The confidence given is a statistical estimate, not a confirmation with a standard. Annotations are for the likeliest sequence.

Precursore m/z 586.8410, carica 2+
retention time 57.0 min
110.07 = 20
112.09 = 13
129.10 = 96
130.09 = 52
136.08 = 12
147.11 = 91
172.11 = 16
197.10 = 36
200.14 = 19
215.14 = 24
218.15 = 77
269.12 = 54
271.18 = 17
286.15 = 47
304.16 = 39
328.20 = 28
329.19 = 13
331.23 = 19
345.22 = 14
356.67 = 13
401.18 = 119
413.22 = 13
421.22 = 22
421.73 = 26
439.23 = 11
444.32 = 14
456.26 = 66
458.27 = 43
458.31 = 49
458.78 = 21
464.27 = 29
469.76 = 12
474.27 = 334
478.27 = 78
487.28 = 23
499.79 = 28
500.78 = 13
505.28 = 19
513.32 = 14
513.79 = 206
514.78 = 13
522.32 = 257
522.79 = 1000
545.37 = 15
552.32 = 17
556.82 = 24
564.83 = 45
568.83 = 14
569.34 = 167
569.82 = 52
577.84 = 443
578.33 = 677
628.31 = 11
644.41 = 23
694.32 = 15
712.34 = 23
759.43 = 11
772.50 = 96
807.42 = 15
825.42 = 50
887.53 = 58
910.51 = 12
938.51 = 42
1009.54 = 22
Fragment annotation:
y1	147.11
y2	218.15
y3	331.23
y4	444.32
y5	545.37
y7	772.50
y8	887.53
y9^2+	522.32
b2	286.15
b3	401.18
b5	628.31
b7^2+	421.73
b8^2+	478.27
b9^2+	513.79
y1-H2O	129.10
y1-NH3	130.09
y2-H2O	200.14
y9-H2O^2+	513.32
b2-NH3	269.12
b6-NH3	712.34
b6-NH3^2+	356.67
b7-NH3	825.42
b7-NH3^2+	413.22
b8-NH3	938.51
b9-NH3	1009.54
b9-NH3^2+	505.28
prec-H2O^2+	577.84
prec-NH3^2+	578.33
internal-TL	215.14
internal-ART	329.19
immonium R-NH3	112.09
Candidate peptides:
1. ERDARTLLAK - confident, 99%
Modified residues: none
Monoisotopic mass: 1171.6673 Da
Bond coverage: 8 of 9
Protein match: Nucleolin (NCL, P19338)
Position in protein: 389-398
Organism: Homo sapiens
Measured neutral mass: 1171.667 Da
Residues the ladder does not order: A4-R5

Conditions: Sample from Homo sapiens. Conditions of this sample: method: Q Exactive, LC-MS/MS. Cleavage enzyme: trypsin. Fragmented using HCD.